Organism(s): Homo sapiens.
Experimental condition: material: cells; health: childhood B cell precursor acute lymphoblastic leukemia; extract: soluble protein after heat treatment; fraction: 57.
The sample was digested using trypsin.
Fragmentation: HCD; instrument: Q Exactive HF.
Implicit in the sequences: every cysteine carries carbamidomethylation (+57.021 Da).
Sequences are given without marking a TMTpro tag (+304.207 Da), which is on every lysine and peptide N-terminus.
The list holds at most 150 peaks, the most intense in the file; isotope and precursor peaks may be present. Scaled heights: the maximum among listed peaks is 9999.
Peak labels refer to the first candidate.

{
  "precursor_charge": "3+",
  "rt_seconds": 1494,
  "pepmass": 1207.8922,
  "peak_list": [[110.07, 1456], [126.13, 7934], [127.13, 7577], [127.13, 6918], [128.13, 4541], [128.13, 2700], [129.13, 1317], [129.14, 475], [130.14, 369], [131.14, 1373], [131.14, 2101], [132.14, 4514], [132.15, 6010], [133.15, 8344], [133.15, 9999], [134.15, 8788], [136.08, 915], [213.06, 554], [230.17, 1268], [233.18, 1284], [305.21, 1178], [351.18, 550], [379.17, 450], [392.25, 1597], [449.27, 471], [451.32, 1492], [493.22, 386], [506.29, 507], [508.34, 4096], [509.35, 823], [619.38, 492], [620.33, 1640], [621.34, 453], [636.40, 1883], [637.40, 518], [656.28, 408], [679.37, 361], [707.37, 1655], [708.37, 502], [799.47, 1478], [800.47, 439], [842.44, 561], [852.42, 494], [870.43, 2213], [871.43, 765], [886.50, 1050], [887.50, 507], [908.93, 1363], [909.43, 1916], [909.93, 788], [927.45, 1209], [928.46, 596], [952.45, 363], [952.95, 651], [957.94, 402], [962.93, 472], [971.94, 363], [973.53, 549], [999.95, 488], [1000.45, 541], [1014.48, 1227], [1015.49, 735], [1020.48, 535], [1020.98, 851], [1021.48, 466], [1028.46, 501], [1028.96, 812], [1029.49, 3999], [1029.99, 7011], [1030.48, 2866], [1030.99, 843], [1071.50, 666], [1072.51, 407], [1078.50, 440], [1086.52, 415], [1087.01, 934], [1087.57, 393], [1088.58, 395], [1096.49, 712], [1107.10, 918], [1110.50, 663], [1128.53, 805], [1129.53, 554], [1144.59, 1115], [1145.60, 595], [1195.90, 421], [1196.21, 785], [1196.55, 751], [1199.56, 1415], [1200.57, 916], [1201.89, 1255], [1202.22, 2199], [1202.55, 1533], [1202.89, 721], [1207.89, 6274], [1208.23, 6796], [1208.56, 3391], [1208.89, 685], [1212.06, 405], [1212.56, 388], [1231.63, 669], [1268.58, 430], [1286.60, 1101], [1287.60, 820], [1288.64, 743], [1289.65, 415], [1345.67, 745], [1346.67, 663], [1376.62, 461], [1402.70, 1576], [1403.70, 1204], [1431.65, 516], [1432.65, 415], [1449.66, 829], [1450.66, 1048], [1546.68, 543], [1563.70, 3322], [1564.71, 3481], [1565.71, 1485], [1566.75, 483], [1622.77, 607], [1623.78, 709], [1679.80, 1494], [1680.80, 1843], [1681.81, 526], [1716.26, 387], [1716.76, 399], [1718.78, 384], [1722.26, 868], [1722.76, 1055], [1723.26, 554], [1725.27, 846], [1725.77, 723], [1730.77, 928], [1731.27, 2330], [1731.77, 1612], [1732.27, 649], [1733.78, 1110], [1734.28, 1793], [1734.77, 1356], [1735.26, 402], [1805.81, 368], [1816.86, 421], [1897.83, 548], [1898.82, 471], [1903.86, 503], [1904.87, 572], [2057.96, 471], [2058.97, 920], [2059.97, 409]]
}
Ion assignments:
y1 451.32
y2 508.34
y3 636.40
y4 799.47
y5 886.50
y6 973.53
y8 1087.57
y9 1144.59
y10 1231.63
y11 1288.64
y12 1345.67
y13 1402.70
y15 1622.77
y16 1679.80
y17 1816.86
y17++ 908.93
y18++ 952.45
y20 2057.96
y20++ 1029.49
y21++ 1086.52
b1 392.25
b2 449.27
b3 506.29
b4 620.33
b5 707.37
b6 870.43
b7 927.45
b8 1014.48
b9 1071.50
b10 1128.53
b11 1199.56
b12 1286.60
b13 1449.66
b14 1563.70
b19++ 999.95
b20++ 1028.46
y3-NH3 619.38
y20-H2O++ 1020.48
y20-NH3++ 1020.98
b6-H2O 852.42
b7-H2O 909.43
b12-H2O 1268.58
b13-H2O 1431.65
b14-NH3 1546.68
b18-NH3++ 962.93
a5 679.37
a6 842.44
p-NH3+++ 1201.89
int(PGSH) 379.17
int(PGSHGG) 493.22
immonium H 110.07
immonium Y 136.08
tag ion 305.21
reporter 126.13
reporter 127.13
reporter 127.13
reporter 128.13
reporter 128.13
reporter 129.13
reporter 129.14
reporter 130.14
reporter 131.14
reporter 131.14
reporter 132.14
reporter 132.15
reporter 133.15
reporter 133.15
reporter 134.15
y2 isotope 509.35
b4 isotope 621.34
y3 isotope 637.40
b5 isotope 708.37
y4 isotope 800.47
b6 isotope 871.43
y5 isotope 887.50
b7 isotope 928.46
y18++ isotope 952.95
b19++ isotope 1000.45
b8 isotope 1015.49
y20-NH3++ isotope 1021.48
b20++ isotope 1028.96
y20++ isotope 1029.99
y20++ 2nd isotope 1030.48
y20++ 3rd isotope 1030.99
b9 isotope 1072.51
y21++ isotope 1087.01
b10 isotope 1129.53
y9 isotope 1145.60
b11 isotope 1200.57
p-NH3+++ isotope 1202.22
p-NH3+++ 2nd isotope 1202.55
p-NH3+++ 3rd isotope 1202.89
b12 isotope 1287.60
y11 isotope 1289.65
y12 isotope 1346.67
y13 isotope 1403.70
b13-H2O isotope 1432.65
b13 isotope 1450.66
b14 isotope 1564.71
b14 2nd isotope 1565.71
y15 isotope 1623.78
y16 isotope 1680.80
y16 2nd isotope 1681.81
y20 isotope 2058.97
y20 2nd isotope 2059.97
What it could be:
* SGGNSYGSGGASYNPGSHGGYGGGSGGGSSYQGK selected as M+1 (85%)
Formula: C139[13C]14H224N42[15N]4O56; From protein: Interleukin enhancer-binding factor 3 (ILF3, Q12906); Location: 816-849; Taxon: Homo sapiens; Order taken from the database: P15-G16